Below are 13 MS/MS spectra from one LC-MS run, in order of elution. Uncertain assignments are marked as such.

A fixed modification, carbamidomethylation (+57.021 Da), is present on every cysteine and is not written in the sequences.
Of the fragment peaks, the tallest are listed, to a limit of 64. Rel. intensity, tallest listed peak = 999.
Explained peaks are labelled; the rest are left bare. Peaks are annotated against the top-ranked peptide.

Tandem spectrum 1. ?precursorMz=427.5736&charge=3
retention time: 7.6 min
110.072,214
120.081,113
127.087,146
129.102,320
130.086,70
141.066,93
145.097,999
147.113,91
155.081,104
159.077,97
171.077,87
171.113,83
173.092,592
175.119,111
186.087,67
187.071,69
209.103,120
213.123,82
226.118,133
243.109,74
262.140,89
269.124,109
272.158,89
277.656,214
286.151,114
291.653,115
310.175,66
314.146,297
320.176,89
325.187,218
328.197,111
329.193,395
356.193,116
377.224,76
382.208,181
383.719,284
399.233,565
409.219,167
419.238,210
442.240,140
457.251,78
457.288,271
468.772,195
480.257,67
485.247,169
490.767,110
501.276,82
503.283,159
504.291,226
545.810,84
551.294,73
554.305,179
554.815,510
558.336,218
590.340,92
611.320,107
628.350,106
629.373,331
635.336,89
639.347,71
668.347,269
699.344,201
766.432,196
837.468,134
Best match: no confident match

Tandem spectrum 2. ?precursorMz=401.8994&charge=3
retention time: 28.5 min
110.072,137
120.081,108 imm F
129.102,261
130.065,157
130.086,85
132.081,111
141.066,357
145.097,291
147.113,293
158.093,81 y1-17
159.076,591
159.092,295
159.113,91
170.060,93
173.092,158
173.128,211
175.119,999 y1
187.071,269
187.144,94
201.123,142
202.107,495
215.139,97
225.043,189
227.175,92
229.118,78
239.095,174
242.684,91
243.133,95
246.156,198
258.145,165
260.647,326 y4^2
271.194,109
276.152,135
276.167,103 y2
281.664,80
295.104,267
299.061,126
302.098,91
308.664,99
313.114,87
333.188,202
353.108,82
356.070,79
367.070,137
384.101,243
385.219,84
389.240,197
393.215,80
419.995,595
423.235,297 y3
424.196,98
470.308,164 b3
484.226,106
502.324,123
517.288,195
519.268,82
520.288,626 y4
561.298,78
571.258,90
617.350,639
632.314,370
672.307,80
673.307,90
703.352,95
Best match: KK(+114.04)VVDPFTR, probability 0.75; else K(+114.04)KVVDPFTR, probability 0.25

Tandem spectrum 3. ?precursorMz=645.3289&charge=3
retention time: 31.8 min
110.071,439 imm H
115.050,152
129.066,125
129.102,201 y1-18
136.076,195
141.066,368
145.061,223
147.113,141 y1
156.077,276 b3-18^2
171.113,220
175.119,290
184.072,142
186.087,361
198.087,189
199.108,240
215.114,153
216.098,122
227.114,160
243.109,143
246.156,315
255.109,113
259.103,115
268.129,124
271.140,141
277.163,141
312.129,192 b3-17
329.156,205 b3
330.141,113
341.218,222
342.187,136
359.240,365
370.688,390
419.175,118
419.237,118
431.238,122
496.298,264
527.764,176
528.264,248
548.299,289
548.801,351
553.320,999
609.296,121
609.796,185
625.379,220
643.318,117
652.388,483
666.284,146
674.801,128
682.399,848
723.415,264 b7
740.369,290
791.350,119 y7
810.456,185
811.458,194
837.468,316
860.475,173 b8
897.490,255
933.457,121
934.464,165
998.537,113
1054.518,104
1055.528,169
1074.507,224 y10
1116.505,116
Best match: RGDPAIIHPSVSNDEAQK, probability 0.90
Mods: none

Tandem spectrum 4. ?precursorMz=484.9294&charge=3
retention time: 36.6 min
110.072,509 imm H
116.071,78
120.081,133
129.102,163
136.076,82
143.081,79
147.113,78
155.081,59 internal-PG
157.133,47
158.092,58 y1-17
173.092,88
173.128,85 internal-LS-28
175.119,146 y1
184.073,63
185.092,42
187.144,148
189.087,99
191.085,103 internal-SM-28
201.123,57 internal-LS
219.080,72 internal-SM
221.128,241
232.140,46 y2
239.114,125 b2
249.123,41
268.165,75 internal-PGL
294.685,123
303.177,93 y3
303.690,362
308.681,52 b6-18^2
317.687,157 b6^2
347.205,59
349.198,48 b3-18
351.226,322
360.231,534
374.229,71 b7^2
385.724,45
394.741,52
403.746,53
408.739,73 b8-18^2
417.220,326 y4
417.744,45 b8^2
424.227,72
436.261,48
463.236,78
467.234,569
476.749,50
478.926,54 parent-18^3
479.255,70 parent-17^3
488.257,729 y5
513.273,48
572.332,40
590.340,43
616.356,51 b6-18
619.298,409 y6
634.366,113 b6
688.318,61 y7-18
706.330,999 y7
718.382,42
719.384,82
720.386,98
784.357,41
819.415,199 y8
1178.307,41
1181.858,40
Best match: HTKPGLLSMANAGR, probability 0.99
Mods: none

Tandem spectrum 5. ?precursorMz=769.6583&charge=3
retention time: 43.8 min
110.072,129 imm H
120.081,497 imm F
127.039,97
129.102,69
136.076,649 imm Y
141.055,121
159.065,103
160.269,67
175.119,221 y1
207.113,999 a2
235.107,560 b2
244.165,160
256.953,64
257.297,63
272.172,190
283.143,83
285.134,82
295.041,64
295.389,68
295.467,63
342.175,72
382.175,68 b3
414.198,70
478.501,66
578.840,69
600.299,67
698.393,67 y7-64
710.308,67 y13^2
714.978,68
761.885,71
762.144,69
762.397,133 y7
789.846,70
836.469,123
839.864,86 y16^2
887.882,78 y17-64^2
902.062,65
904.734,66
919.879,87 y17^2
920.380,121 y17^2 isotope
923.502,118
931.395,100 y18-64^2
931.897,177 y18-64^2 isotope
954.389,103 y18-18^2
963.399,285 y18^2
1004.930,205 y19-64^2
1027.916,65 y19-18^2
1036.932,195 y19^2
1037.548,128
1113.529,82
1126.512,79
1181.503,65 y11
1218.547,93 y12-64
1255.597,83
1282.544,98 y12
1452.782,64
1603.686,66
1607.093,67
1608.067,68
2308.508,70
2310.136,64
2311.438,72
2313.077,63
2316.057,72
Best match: AYFSCTSAHTCSGDGNAM(+15.99)VVR, probability 0.90
Mods: oxidation on M18

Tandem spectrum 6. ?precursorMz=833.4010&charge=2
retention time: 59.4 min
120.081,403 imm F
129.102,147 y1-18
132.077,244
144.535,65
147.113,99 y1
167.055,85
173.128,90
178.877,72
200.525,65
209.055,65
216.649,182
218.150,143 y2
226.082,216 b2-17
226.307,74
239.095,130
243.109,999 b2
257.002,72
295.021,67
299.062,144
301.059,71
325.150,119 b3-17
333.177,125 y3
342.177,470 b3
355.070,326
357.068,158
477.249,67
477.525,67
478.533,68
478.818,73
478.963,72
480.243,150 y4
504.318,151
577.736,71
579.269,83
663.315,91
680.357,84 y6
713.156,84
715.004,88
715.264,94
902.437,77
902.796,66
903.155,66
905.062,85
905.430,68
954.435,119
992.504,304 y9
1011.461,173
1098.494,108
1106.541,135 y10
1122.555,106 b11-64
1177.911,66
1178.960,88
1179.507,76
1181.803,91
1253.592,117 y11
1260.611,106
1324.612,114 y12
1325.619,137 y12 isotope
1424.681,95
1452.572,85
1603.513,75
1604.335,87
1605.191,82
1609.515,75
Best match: NQVAM(+15.99)NPTNSIFDAK, probability 0.99
Mods: oxidation on M5

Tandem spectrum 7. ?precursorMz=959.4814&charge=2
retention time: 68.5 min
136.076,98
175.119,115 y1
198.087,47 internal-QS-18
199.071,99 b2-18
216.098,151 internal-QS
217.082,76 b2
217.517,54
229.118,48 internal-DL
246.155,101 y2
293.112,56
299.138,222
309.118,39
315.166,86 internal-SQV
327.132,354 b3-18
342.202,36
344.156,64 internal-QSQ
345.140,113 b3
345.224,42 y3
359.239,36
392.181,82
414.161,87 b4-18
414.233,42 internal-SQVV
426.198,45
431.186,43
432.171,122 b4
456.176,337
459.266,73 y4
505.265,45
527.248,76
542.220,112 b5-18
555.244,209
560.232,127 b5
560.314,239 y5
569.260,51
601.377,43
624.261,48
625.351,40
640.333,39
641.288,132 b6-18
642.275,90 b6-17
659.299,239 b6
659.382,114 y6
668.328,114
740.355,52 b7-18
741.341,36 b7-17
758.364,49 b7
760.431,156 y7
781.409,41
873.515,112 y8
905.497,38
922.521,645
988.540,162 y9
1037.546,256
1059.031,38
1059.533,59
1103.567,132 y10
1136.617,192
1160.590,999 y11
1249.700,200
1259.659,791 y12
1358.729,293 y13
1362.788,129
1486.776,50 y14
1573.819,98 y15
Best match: DTQSQVVGDDLTVTNVAR, probability 0.99
Mods: none

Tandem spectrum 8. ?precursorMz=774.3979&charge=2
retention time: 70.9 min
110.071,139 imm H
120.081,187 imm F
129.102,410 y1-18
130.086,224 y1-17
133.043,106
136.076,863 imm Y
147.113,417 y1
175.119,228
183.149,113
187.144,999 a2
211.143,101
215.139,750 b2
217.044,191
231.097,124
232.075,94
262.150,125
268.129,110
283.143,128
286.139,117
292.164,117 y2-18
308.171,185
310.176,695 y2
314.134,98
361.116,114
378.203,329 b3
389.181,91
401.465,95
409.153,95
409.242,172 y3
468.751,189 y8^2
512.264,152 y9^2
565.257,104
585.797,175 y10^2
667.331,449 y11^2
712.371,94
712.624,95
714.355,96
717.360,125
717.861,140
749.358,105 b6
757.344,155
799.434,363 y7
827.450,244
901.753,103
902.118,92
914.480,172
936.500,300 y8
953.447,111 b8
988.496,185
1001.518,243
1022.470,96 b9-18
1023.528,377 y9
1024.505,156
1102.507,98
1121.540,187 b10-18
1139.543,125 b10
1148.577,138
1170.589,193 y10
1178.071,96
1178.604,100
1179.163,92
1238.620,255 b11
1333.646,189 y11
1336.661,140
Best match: TLYFSHGFSVVYK, probability 0.99
Mods: none

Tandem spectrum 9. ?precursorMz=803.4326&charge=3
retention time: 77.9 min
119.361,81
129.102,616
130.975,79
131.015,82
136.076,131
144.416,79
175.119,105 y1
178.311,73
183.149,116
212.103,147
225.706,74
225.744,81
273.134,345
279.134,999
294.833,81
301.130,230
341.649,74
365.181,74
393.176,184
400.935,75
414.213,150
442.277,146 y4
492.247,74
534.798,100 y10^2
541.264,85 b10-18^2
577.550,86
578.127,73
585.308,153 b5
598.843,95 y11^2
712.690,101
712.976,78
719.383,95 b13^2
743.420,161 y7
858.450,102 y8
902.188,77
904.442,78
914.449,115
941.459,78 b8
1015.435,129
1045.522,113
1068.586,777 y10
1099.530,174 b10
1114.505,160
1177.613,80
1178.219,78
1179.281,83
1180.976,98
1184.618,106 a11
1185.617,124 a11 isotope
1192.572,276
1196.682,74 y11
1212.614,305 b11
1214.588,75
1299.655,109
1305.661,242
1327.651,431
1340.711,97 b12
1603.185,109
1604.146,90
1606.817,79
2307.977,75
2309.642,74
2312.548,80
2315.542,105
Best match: RSVNQPMQTGIKPIDAMVPIGR, probability 0.90
Mods: none

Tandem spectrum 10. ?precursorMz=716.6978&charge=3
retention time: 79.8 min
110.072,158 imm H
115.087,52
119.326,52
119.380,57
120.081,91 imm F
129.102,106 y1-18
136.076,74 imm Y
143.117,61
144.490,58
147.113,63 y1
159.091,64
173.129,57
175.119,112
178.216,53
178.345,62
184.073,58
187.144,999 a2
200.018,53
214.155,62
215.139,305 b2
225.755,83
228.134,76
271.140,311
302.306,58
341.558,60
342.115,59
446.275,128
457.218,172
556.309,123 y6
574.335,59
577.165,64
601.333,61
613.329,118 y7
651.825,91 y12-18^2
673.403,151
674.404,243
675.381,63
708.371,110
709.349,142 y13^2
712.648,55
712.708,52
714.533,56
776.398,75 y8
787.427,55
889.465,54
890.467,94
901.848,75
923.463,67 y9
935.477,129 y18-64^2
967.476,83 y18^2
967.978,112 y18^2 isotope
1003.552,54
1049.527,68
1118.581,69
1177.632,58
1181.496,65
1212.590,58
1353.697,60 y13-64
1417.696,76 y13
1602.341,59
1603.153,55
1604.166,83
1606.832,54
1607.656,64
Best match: TLTSTNLPHM(+15.99)LFYGPPGTGK, probability 0.90
Mods: oxidation on M10

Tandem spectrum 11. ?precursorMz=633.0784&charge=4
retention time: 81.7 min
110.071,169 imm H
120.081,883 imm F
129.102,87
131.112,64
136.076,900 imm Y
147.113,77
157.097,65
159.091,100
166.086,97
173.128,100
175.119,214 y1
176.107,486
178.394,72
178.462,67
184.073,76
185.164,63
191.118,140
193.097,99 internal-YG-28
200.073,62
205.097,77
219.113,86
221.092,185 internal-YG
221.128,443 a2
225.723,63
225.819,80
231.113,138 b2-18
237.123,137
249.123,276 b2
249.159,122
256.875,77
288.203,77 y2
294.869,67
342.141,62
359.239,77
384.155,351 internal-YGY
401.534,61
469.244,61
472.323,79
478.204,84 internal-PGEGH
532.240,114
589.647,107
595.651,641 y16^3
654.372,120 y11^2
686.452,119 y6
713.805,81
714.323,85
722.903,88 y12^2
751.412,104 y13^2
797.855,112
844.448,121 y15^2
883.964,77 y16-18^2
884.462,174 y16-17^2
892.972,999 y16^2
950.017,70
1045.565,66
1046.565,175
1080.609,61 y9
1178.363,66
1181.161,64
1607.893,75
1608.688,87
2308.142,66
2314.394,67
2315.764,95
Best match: FTYGYIPGEGHNLQEHSVVLIR, probability 0.90
Mods: none

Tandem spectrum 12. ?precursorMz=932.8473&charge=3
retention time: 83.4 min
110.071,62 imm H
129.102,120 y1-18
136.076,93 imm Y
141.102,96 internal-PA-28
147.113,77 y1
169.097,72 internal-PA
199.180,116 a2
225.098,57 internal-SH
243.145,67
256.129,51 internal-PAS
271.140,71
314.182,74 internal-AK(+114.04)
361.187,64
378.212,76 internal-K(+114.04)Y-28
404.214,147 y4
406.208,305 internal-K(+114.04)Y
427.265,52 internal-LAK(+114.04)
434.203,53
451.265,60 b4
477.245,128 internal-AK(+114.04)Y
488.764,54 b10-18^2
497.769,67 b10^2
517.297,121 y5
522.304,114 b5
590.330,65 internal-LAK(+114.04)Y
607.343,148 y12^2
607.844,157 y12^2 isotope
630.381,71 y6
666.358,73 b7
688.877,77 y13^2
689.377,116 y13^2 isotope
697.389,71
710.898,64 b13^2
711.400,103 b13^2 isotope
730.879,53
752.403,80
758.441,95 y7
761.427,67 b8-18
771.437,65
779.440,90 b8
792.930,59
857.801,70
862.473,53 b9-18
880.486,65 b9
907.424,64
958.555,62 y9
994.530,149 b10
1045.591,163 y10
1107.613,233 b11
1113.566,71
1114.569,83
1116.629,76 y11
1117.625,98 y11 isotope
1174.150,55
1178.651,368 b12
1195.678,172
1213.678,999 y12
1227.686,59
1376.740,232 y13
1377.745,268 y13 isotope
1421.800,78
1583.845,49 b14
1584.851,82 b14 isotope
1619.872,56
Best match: LISHAGSLTNLAK(+114.04)YPASTVQILGAEK, probability 0.99
Mods: a diglycine remnant of ubiquitin on K13

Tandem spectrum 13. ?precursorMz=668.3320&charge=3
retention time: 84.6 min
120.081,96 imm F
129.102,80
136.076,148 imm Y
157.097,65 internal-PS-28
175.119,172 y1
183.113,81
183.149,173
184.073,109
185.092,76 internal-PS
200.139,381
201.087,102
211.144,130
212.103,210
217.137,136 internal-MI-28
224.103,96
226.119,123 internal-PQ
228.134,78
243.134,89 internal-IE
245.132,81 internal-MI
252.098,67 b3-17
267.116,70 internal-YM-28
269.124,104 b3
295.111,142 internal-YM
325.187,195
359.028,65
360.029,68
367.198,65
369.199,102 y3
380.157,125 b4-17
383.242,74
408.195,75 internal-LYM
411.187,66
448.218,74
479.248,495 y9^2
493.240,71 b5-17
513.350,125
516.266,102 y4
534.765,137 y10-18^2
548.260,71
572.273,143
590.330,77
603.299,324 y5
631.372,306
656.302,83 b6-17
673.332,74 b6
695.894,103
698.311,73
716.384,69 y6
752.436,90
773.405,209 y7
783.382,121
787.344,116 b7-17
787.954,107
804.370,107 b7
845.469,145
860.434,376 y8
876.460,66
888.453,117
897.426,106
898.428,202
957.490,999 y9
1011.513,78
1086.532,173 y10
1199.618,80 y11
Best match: NGPQLYMIEPSGLSFGHR, probability 0.98
Mods: none

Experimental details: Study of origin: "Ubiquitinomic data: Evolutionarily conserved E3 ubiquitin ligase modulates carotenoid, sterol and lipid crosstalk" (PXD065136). Species: Phaffia rhodozyma. Recorded for this sample: strain: CBS 6938; material: cells; time: 12 h culture; extract: K-ε-GG ubiquitin remnant peptide enrichment. Digested with trypsin. The instrument in this experiment was Q Exactive HF-X; ions were fragmented by HCD.